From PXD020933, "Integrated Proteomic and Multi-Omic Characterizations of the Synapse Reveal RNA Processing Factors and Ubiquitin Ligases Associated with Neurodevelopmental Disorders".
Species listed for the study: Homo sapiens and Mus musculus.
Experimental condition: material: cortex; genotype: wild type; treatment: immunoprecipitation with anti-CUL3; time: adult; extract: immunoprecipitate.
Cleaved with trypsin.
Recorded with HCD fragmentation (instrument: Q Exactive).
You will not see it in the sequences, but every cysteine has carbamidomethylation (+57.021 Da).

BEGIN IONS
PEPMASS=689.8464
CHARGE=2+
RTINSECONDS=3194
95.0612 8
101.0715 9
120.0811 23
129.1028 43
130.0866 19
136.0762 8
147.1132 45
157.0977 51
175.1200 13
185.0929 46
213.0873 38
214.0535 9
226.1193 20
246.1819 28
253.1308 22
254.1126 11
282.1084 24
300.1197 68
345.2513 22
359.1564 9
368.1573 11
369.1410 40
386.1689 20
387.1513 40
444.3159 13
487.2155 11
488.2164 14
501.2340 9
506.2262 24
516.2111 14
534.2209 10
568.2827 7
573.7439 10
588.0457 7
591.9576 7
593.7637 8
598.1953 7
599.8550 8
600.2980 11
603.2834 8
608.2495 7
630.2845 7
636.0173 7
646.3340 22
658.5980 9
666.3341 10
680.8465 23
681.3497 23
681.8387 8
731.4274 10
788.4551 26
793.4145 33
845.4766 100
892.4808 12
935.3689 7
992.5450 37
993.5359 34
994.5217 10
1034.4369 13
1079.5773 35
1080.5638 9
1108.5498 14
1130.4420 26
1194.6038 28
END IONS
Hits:
#1 (fo)-NKDTVFEEQIK | 0.85
Calculated monoisotopic mass: 1377.6776 Da | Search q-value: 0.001 | Observed mass: 1377.678 Da | Residues whose order the peaks leave open: N1-K2, E7-I10
Ion assignments:
m/z 101.0715: Q immonium
m/z 120.0811: F immonium
m/z 129.1028: y_1-H2O
m/z 130.0866: y_1-NH3
m/z 147.1132: y_1
m/z 253.1308: b_2-H2O
m/z 254.1126: b_2-NH3
m/z 368.1573: b_3-H2O
m/z 369.1410: b_3-NH3
m/z 386.1689: b_3
m/z 387.1513: internal EEQ
m/z 487.2155: b_4
m/z 534.2209: internal FEEQ
m/z 568.2827: b_5-H2O
m/z 646.3340: y_5
m/z 680.8465: precursor-H2O^2
m/z 681.3497: precursor-H2O^2 isotope
m/z 793.4145: y_6
m/z 892.4808: y_7
m/z 993.5359: y_8
m/z 1108.5498: y_9